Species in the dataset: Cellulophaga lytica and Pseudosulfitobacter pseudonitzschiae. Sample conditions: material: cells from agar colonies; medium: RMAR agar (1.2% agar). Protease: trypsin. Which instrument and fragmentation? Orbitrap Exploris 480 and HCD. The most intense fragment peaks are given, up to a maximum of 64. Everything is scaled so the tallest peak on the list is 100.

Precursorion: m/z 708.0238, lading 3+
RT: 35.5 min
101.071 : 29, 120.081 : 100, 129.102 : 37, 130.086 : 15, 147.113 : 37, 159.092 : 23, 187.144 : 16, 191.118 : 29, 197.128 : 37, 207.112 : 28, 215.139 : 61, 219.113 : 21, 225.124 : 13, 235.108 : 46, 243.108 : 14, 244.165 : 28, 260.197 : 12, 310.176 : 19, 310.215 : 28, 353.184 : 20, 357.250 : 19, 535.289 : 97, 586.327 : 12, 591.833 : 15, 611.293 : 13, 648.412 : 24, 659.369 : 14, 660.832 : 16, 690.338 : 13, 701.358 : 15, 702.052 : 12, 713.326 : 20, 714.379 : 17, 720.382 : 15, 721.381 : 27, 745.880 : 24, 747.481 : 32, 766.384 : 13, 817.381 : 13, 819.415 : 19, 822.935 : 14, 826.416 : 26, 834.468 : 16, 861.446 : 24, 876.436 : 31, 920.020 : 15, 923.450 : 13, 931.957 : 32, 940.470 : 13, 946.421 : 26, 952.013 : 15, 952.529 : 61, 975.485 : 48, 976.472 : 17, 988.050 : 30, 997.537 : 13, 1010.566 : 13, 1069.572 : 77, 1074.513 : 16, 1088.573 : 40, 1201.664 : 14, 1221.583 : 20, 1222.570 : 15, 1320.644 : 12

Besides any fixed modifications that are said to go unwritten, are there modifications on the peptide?
The answer is no.

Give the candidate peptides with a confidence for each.
ELQNFGIVFKEYNTEYK
Estimated confidence: confident, 99%

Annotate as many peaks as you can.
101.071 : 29 Q immonium, 120.081 : 100 F immonium, 129.102 : 37 y_1-H2O, 130.086 : 15 y_1-NH3, 147.113 : 37 y_1, 159.092 : 23 ?, 187.144 : 16 ?, 191.118 : 29 ?, 197.128 : 37 ?, 207.112 : 28 ?, 215.139 : 61 a_2, 219.113 : 21 ?, 225.124 : 13 b_2-H2O, 235.108 : 46 ?, 243.108 : 14 ?, 244.165 : 28 ?, 260.197 : 12 ?, 310.176 : 19 y_2, 310.215 : 28 ?, 353.184 : 20 b_3-H2O, 357.250 : 19 ?, 535.289 : 97 ?, 586.327 : 12 ?, 591.833 : 15 ?, 611.293 : 13 y_9(2+), 648.412 : 24 ?, 659.369 : 14 ?, 660.832 : 16 y_10(2+), 690.338 : 13 ?, 701.358 : 15 ?, 702.052 : 12 ?, 713.326 : 20 ?, 714.379 : 17 ?, 720.382 : 15 ?, 721.381 : 27 ?, 745.880 : 24 y_12(2+), 747.481 : 32 ?, 766.384 : 13 ?, 817.381 : 13 y_6, 819.415 : 19 y_13(2+), 822.935 : 14 ?, 826.416 : 26 ?, 834.468 : 16 ?, 861.446 : 24 ?, 876.436 : 31 y_14(2+), 920.020 : 15 ?, 923.450 : 13 ?, 931.957 : 32 y_15-NH3(2+), 940.470 : 13 y_15(2+), 946.421 : 26 y_7, 952.013 : 15 ?, 952.529 : 61 ?, 975.485 : 48 ?, 976.472 : 17 ?, 988.050 : 30 ?, 997.537 : 13 ?, 1010.566 : 13 ?, 1069.572 : 77 ?, 1074.513 : 16 y_8, 1088.573 : 40 ?, 1201.664 : 14 ?, 1221.583 : 20 y_9, 1222.570 : 15 ?, 1320.644 : 12 y_10

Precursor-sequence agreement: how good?
That is an error of +3.6 ppm, since the calculated m/z is 708.0212.

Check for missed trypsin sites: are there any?
Missed cleavages: 1; C-terminal to K10.

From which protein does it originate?
Saccharopine dehydrogenase (NADP(+), L-lysine-forming) (Celly_0913, F0RDJ7, Cellulophaga lytica), residues 432 to 448.